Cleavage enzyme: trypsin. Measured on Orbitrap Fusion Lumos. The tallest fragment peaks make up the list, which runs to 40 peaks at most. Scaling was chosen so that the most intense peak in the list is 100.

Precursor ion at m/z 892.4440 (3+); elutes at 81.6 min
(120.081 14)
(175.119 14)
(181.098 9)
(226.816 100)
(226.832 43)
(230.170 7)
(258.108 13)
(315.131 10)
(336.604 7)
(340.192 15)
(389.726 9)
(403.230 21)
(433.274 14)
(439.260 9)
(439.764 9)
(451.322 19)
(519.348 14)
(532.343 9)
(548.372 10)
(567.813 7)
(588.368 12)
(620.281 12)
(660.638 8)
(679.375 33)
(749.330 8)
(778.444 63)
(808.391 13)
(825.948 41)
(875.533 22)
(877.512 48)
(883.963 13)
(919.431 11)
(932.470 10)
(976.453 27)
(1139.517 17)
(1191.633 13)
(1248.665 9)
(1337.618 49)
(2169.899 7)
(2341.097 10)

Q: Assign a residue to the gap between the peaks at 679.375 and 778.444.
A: That is a gap of 99.069, so it matches valine (V) (residue mass 99.068).

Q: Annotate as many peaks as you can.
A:
y1	175.119
y6	620.281
y7	749.330
y9	919.431
y10	976.453
y11	1139.517
y13	1337.618
b2	519.348
b3	679.375
b4	778.444
b5	877.512
b8	1191.633
internal QE	258.108
internal QEG	315.131
imm F	120.081

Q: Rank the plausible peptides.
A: (tmtpro)-TLC(cam)VVQEGFPTYGGLEGGAMER (0.99)

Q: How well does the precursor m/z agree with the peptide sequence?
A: m/z (calc) = 892.4425; error = +1.7 ppm.

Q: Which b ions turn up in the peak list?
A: b2, b3, b4, b5 and b8.

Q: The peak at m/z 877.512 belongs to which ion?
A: m/z 877.512 = b5; the first 5 residues (TLCVV), charge 1+.